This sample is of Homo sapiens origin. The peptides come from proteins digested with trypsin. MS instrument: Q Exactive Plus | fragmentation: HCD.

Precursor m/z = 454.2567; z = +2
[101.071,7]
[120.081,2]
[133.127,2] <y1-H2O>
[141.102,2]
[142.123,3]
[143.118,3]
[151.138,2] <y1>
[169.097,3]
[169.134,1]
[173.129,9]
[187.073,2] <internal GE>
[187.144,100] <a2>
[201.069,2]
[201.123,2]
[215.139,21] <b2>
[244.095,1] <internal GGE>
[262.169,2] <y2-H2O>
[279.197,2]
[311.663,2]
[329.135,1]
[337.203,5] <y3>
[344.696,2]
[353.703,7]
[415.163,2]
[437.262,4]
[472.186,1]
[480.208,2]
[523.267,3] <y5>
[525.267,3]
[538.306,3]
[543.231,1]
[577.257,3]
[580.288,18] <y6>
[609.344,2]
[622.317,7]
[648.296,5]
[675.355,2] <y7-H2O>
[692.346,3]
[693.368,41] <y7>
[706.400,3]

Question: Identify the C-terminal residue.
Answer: It is lysine (K).

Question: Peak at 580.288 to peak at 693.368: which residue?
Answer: The spacing comes out at 113.080. That corresponds to leucine or isoleucine (L/I), residue mass 113.084.

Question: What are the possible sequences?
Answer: TIIGGEGEK[+4.0251] (firm)